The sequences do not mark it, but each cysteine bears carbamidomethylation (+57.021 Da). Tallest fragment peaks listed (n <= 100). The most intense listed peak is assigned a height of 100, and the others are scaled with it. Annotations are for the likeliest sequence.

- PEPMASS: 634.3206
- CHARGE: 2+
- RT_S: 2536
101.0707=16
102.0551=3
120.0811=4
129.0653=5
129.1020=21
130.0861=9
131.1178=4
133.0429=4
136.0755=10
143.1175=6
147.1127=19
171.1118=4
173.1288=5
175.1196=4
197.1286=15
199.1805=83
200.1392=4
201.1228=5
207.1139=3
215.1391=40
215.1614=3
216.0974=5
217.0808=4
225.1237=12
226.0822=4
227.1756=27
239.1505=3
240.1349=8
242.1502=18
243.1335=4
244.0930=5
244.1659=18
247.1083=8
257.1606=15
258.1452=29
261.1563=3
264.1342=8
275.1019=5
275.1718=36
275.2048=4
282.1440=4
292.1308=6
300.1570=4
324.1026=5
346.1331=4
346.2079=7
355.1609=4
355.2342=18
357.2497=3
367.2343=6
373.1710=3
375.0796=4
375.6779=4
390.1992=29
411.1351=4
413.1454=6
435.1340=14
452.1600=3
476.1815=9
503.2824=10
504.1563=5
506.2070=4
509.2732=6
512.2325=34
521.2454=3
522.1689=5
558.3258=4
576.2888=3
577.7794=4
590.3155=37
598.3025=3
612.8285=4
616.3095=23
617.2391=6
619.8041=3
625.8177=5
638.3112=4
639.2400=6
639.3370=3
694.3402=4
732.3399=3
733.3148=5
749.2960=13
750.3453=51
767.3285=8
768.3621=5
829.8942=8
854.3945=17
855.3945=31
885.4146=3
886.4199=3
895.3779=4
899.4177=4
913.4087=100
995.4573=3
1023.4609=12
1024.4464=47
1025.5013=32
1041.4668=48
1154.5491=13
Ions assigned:
- y1, 147.11
- y2, 275.17
- y3, 390.20
- y4, 503.28
- y5, 590.32
- y6, 750.35
- y6^2, 375.68
- y7, 913.41
- y8, 1041.47
- y9, 1154.55
- y9^2, 577.78
- b2, 227.18
- b3, 355.23
- y1-H2O, 129.10
- y1-NH3, 130.09
- y2-H2O, 257.16
- y2-NH3, 258.15
- y3-NH3, 373.17
- y6-H2O, 732.34
- y6-NH3, 733.31
- y8-H2O, 1023.46
- y8-NH3, 1024.45
- y8-H2O^2, 512.23
- a2, 199.18
- internal-SI-CO, 173.13
- internal-SI, 201.12
- internal-DQ-CO, 216.10
- internal-LQ, 242.15
- internal-DQ, 244.09
- internal-QY-CO, 264.13
- internal-QY, 292.13
- internal-YC, 324.10
- internal-YCS, 411.14
- internal-QYC, 452.16
- internal-CSID, 476.18
- immonium Q, 101.07
- immonium C(cam), 133.04
- immonium Y, 136.08
Possible sequences: {"ILQYCSIDQK": "99%"}
Modifications: only the fixed ones
Theoretical neutral mass: 1266.6278 Da
Intensity explained: 63%
Cleavages seen: 9 of 9
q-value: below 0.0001
From protein: PGR5-like protein 1A (KIW84_025290, A0A9D4YIU0)
Taxon: Pisum sativum
Residues whose order the peaks leave open: none

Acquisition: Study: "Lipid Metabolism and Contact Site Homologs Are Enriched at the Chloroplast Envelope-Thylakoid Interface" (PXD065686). In terms of species, the sample is from Lathyrus oleraceus. Conditions of this sample: material: chloroplast membrane fraction; extract: sucrose gradient membrane fraction, in-gel tryptic digest. Enzymatic digestion was performed using trypsin. Instrument for these spectra: Orbitrap Eclipse.